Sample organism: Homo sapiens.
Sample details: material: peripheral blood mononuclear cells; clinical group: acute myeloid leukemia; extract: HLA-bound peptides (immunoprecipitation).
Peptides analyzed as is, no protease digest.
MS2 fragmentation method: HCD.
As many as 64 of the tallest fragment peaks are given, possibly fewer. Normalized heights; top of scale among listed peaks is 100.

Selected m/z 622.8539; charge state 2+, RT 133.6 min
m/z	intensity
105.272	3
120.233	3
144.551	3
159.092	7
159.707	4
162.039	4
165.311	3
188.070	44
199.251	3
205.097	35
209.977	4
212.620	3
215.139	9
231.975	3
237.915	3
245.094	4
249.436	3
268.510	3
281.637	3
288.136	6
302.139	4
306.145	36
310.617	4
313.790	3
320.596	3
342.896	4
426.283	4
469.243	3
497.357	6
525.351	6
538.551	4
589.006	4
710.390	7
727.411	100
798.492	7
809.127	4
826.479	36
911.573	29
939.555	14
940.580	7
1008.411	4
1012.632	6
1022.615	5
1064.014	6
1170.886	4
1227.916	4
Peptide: RVLGVSDVITW (99%)
Mods: none
Chemical formula: C57H93N15O16
Calculated monoisotopic mass: 1243.6925 Da
Share of listed intensity explained: 64%
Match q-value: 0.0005
Organism: Homo sapiens
Measured neutral mass: 1243.693 Da
Matched peaks: {"Imm-W": 159.092, "y1+": 205.097, "int IT": 215.139, "y2-H2O+": 288.136, "y2+": 306.145, "b4+": 426.283, "a5+": 497.357, "b5+": 525.351, "b7-NH3+": 710.390, "b7+": 727.411, "b8+": 826.479, "a9+": 911.573, "b9+": 939.555}